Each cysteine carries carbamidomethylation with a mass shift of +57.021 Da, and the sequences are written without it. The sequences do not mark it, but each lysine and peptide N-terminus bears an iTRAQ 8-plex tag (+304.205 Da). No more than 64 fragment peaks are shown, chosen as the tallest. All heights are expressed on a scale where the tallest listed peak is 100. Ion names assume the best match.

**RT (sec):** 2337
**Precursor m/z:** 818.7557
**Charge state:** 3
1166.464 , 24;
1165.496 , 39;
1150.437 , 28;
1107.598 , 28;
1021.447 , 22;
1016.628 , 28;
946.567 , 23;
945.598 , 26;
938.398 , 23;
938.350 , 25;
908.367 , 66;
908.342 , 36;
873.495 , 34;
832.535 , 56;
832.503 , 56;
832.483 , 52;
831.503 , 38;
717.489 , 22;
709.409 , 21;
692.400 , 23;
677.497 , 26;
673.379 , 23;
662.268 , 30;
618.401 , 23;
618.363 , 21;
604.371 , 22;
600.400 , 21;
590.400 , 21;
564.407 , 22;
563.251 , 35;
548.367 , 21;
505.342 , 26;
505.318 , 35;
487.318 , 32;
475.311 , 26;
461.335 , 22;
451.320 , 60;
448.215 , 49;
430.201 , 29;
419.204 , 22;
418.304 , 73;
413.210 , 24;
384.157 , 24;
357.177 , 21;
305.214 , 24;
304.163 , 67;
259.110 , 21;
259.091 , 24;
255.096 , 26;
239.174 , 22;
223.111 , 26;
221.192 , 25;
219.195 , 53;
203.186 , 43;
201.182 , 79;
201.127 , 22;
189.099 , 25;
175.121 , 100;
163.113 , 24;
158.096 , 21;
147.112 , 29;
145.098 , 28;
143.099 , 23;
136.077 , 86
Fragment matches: 175.12 is y1 +R, 304.16 is y2 +E, 448.22 is y4 +SG, 563.25 is y5 +D, 908.37 is y8 +TED, 1021.45 is y9 +I, 1165.50 is y11 +GS, 418.30 is b1 +L, 618.40 is b3 +SL, 717.49 is b4 +V, 832.50 is b5 +D, 945.60 is b6 +L, 1016.63 is b7 +A, 158.10 is y1-17, 430.20 is y4-18, 487.32 is b2-18, 600.40 is b3-18, 357.18 is DLAG internal, 305.21 is cleaved tag
Shortlist:
#1 LSLVDLAGSEGSITEDDSGER, 0.99
Modified residues: only the fixed ones
Monoisotopic mass: 2453.2076 Da
Error: +15.3 ppm
Bonds covered: 13 of 20
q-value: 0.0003
Observed mass: 2453.245 Da

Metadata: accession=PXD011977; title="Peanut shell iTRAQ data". The sample derives from Arachis hypogaea. Recorded for this sample: run type: fraction series; material: shell; extract: high-pH reversed-phase peptide fraction; itraq channels: mixed treatment conditions. The protein sample was treated with trypsin for digestion. MS/MS acquired on TripleTOF 5600.